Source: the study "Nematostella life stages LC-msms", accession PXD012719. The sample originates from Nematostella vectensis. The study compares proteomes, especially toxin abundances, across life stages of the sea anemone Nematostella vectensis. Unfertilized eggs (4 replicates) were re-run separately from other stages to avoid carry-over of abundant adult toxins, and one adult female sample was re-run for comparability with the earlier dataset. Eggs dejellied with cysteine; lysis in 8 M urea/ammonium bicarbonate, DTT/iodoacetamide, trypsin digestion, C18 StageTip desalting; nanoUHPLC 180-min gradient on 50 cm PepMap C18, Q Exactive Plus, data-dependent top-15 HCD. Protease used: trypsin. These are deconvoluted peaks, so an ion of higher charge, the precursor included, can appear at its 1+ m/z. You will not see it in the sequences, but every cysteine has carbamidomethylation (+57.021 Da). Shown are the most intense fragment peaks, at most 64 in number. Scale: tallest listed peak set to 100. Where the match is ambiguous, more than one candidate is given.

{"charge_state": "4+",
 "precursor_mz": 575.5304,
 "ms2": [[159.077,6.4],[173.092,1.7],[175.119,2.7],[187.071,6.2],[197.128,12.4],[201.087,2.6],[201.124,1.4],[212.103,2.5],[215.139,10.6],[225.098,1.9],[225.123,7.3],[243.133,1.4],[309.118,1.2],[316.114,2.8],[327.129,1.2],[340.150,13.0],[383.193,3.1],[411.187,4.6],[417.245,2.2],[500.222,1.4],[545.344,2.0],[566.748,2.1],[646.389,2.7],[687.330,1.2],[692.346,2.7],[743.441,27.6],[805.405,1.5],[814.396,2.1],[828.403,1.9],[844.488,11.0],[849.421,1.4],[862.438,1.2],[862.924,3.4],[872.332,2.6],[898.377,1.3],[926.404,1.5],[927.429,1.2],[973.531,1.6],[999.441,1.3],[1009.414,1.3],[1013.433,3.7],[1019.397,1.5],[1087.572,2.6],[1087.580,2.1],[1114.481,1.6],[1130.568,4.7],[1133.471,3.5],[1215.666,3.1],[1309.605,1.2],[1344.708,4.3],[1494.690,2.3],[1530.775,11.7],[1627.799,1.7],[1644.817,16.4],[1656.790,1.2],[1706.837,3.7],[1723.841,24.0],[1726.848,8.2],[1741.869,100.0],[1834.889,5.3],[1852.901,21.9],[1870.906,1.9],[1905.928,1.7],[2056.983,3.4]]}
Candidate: ELDAEPNGEEKNETPTKLER
Assignment confidence: very high, 99%
Alternatives: none found
PTMs: none
Monoisotopic mass: 2298.0975 Da
Explained intensity: 73%
Protein: Uncharacterized protein (NEMVEDRAFT_v1g242530, A7S372)
Protein's organism: Nematostella vectensis
Precursor neutral mass: 2298.092 Da
Order not shown by the fragments: E1-L2, D3-A4, G8-E9, L18-E19
Labelled peaks: 159.077 -> internal DA-CO; 173.092 -> internal AE-CO; 175.119 -> y(1); 187.071 -> internal DA; 201.087 -> internal AE; 212.103 -> internal PN; 215.139 -> a(2); 225.123 -> b(2)-H2O; 243.133 -> b(2); 316.114 -> internal DAE; 340.150 -> b(3)-H2O; 411.187 -> b(4)-H2O; 417.245 -> y(3); 545.344 -> y(4); 646.389 -> y(5); 743.441 -> y(6); 814.396 -> y(14)-NH3²⁺; 844.488 -> y(7); 862.438 -> y(15)-H2O²⁺; 862.924 -> y(15)-NH3²⁺; 973.531 -> y(8); 1087.572 -> y(9); 1215.666 -> y(10); 1344.708 -> y(11); 1530.775 -> y(13); 1627.799 -> y(14)-NH3; 1644.817 -> y(14); 1741.869 -> y(15); 1852.901 -> y(16)-H2O; 1870.906 -> y(16); 2056.983 -> y(18)